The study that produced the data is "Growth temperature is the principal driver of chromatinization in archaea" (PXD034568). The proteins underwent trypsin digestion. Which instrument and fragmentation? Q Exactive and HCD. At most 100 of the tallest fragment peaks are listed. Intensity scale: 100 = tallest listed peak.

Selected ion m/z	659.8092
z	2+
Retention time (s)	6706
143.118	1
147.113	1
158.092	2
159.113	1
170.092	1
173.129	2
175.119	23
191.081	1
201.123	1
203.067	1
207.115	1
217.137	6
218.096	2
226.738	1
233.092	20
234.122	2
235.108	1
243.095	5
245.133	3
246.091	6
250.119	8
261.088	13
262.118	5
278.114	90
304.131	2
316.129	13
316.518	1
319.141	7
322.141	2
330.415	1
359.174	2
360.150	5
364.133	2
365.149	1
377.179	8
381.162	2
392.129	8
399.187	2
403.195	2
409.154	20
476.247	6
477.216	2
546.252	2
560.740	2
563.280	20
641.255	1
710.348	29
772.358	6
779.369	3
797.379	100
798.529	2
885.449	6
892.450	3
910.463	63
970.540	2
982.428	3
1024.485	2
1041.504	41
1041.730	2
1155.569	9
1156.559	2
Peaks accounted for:
158.092	y1-NH3
173.129	int LS-CO
175.119	y1
201.123	int LS
203.067	int SD
207.115	int SF-CO
217.137	int ML-CO
218.096	int NM-CO
235.108	int SF
245.133	int ML
246.091	int NM
250.119	a2
261.088	b2-NH3
278.114	b2
304.131	int SFS-H2O
322.141	int SFS
359.174	int NML
360.150	y3-NH3
377.179	y3
381.162	a3
392.129	b3-NH3
409.154	b3
476.247	y4
546.252	y5-NH3
563.280	y5
710.348	y6
779.369	y7-H2O
797.379	y7
892.450	y8-H2O
910.463	y8
1024.485	y9-NH3
1041.504	y9
Likeliest peptide: YNMLSFSVSDR
Estimated confidence: very high
Modified residues: none | Formula: C57H87N15O19S | Calculated mass: 1317.6023 Da | Explained intensity: 82% | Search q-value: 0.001 | Order not shown by the fragments: Y1-N2, S9-D10